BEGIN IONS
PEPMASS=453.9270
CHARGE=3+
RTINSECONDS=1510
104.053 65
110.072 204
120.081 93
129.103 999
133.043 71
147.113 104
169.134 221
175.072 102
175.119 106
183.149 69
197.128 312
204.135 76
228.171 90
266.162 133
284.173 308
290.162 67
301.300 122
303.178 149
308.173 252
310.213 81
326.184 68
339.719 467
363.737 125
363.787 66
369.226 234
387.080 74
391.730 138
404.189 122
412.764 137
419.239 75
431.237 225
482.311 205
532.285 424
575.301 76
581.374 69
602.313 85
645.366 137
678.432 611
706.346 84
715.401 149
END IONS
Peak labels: [(175.119, "y1"), (303.178, "y3"), (431.237, "y4"), (532.285, "y5"), (602.313, "b6"), (645.366, "y6"), (715.401, "b7")]
ID: SKEVTGIITQGAR
ID confidence: confident, 99%
Modified residues: none | Precursor error: +5.4 ppm | Cleavages seen: 6 of 12 | Protein: Lactadherin (MFGE8, Q08431) | Protein positions: 296-308 | Neutral mass: 1358.759 Da

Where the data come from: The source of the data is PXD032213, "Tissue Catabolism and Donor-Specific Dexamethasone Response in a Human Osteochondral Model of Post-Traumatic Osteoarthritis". organism=Homo sapiens. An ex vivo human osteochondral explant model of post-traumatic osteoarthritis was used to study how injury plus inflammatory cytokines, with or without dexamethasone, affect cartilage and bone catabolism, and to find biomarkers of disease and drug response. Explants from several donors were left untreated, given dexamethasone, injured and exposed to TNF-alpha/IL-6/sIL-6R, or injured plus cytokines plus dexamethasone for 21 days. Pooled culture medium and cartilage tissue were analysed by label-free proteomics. The sample: material: articular cartilage; clinical group: normal (Collins grade 0-1); treatment: no treatment; time: 21 days culture; medium: low-glucose phenol red-free DMEM. Proteins were subjected to digestion with trypsin. The mass spectrometer used was Q Exactive HF-X, with HCD as the fragmentation method.